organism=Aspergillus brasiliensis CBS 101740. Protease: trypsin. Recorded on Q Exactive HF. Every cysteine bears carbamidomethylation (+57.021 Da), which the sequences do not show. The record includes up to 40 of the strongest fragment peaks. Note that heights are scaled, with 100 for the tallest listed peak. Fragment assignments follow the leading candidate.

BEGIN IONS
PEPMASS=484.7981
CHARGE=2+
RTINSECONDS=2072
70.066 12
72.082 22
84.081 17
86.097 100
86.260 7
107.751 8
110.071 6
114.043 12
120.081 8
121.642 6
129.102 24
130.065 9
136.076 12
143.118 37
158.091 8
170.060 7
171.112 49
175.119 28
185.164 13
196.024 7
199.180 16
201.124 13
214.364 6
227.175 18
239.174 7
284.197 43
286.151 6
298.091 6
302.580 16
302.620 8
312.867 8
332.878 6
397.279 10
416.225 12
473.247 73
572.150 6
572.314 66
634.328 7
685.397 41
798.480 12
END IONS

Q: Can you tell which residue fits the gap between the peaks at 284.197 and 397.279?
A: The residue matching the gap of 113.082 is leucine or isoleucine (L/I), residue mass 113.084.

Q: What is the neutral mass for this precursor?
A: Result 967.582 Da; calc: (m/z − 1.00728) × 2.

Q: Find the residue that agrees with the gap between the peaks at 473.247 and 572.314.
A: Here the gap is 99.067, a match for valine (V) with its residue mass of 99.068.

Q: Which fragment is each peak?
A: 175.119 is y1 +R, 416.225 is y4 +GPS, 473.247 is y5 +G, 572.314 is y6 +V, 685.397 is y7 +L, 798.480 is y8 +I, 171.112 is b2 +AV, 284.197 is b3 +I, 397.279 is b4 +L, 158.091 is y1-NH3, 143.118 is a2, 199.180 is internal IL-CO, 227.175 is internal IL, 70.066 is imm. P, 72.082 is imm. V, 86.097 is imm. L/I

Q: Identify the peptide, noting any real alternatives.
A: AVILVGGPSR, secure, 99%

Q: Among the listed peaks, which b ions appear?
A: b2, b3 and b4.

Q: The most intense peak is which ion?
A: The ion imm. L/I gives the peak at m/z 86.097; it corresponds to the immonium ion of leucine or isoleucine.